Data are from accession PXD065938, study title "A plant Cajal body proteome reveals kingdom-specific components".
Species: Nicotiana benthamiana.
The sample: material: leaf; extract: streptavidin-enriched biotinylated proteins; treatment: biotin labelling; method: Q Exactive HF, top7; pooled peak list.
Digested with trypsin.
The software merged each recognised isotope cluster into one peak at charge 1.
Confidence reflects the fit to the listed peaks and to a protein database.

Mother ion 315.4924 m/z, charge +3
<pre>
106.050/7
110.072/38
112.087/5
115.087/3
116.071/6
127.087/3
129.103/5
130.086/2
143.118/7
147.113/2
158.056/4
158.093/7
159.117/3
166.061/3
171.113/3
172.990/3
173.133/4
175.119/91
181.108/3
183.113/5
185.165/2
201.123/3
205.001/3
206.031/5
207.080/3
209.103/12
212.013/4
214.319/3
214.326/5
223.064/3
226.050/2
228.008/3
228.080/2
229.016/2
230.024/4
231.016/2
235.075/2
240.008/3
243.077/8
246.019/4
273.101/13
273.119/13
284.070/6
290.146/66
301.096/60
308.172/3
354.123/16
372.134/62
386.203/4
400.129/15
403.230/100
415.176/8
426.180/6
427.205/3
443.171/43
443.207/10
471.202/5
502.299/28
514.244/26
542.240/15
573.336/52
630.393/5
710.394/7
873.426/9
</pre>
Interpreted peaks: 175.119 -> y(1) +R, 290.146 -> y(2) +D, 403.230 -> y(3) +I, 502.299 -> y(4) +V, 573.336 -> y(5) +A, 710.394 -> y(6) +H, 873.426 -> y(7) +M[Dioxidation], 235.075 -> b(2) +AM[Dioxidation], 372.134 -> b(3) +H, 443.171 -> b(4) +A, 542.240 -> b(5) +V, 158.093 -> y(1)-NH3, 273.119 -> y(2)-NH3, 386.203 -> y(3)-NH3, 354.123 -> b(3)-H2O, 207.080 -> a(2), 415.176 -> a(4), 514.244 -> a(5), 143.118 -> internal-AV-CO, 171.113 -> internal-AV, 181.108 -> internal-HA-CO, 209.103 -> internal-HA, 273.101 -> internal-M[Dioxidation]H-CO, 301.096 -> internal-M[Dioxidation]H, 308.172 -> internal-HAV, 471.202 -> internal-M[Dioxidation]HAV, 110.072 -> immonium H, 112.087 -> immonium R-NH3
Possible peptides:
1. AM[Dioxidation]HAVIDR, probability 0.90
Molecular formula: C38H65N13O13S
Error: +0.9 ppm
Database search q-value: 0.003
Source protein: Ribulose bisphosphate carboxylase large chain (rbcL, Q3C1J4)
Position in protein: 296-303